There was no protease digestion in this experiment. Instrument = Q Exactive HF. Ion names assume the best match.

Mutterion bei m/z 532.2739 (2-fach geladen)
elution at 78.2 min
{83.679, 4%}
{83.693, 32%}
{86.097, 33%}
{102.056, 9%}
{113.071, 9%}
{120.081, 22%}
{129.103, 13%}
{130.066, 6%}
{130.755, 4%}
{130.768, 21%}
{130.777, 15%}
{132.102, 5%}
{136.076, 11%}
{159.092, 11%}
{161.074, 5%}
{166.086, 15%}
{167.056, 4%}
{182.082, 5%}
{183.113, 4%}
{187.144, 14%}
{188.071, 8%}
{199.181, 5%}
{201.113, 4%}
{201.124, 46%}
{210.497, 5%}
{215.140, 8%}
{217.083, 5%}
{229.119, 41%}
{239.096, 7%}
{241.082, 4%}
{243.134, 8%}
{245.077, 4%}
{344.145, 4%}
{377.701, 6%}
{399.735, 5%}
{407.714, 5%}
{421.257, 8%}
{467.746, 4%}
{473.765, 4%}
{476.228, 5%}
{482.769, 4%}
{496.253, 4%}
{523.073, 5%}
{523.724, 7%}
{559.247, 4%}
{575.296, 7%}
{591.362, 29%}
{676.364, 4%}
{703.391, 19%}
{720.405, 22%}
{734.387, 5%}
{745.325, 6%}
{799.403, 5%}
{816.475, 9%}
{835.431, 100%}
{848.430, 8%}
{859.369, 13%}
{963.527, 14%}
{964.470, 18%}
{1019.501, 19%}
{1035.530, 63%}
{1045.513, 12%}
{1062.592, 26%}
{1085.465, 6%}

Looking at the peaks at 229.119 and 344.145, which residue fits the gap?
The residue mass of aspartate (D) is 115.027, which matches the gap of 115.026.

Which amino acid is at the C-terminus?
That is phenylalanine (F).

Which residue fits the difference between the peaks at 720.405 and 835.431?
The peaks are 115.026 apart, matching aspartate (D) with residue mass 115.027.

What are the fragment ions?
y7 (835.431) | a2 (201.124) | b2 (229.119) | imm(L/I) (86.097) | y5 (591.362) | y6 (720.405) | imm(F) (120.081) | y8 (964.470) | y1 (166.086) | imm(E) (102.056) | y3 (421.257) | int ED-28 (217.083) | int ED (245.077) | b3 (344.145)

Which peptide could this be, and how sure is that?
VEDEGLRVF
Assignment confidence: firm, 99%

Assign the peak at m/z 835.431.
The ion y7 gives the peak at m/z 835.431; it corresponds to the last 7 residues (DEGLRVF), charge 1+.

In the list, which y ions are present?
y1, y3, y5, y6, y7 and y8.

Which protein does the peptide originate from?
Ras GTPase-activating protein 3 (RASA3, Q14644), residues 3 to 11.